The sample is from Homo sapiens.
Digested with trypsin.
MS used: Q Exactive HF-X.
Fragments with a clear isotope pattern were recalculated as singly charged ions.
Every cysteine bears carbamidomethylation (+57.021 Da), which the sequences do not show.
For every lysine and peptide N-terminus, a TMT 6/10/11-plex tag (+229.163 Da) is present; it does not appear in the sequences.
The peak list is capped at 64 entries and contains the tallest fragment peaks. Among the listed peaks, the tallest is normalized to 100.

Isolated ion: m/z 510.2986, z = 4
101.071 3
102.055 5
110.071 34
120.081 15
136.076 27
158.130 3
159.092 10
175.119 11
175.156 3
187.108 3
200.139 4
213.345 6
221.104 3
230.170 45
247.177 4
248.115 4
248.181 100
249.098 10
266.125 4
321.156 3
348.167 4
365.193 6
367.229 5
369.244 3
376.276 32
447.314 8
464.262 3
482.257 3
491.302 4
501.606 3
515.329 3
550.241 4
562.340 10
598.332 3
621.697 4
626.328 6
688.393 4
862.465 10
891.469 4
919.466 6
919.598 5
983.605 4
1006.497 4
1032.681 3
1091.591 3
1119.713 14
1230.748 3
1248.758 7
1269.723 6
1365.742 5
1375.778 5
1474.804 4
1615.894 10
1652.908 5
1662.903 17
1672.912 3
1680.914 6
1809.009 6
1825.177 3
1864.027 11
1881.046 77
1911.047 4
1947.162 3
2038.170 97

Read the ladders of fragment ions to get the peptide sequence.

Precursor at m/z 510.2986 and 4+, hence neutral mass 2037.165 Da.

y ladder as read from the C-terminus, with water plus a proton (19.018) as the base:
y1 376.276: +357.258 = K(+229.16)
y2 491.302: +115.026 = D
y3 562.340: +71.038 = A
y4 919.598: +357.258 = K(+229.16)
y5 1032.681: +113.083 = L/I
y6 1119.713: +87.032 = S
y7 1248.758: +129.045 = E
y ion 1652.908: +404.150 = an unassigned stretch
Interval from the last y ion to the full peptide (MH+): 385.26 = R with the terminal +229.16

Stepping through the b ions from the N-terminus, beginning from a proton (1.007):
b ion 919.466: +918.459 = an unassigned stretch
b ion 1006.497: +87.031 = S
b ion 1662.903: +656.406 = an unassigned stretch
From the last b ion to the whole peptide (MH+ - H2O): 357.26 = K(+229.16)

That gives R<404.150>ESLKADK; these steps do not settle the rest. L = Leu or Ile.

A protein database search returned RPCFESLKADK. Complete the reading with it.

Gap 404.150 -> PC(cam)F (404.152)
The whole peptide comes to 2037.165 Da, against 2037.165 measured.

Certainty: firm, 99%
Annotation: 102.06: imm E, 120.08: imm F, 230.17: tag ion, 376.28: y(1)+, 491.30: y(2)+, 562.34: y(3)+, 626.33: b(3)-NH3+, 891.47: a(5)+, 919.47: b(5)+, 919.60: y(4)+, 1006.50: b(6)+, 1032.68: y(5)+, 1119.71: y(6)+, 1230.75: y(7)-H2O+, 1248.76: y(7)+, 1652.91: y(10)+, 1662.90: b(10)+, 2038.17: p+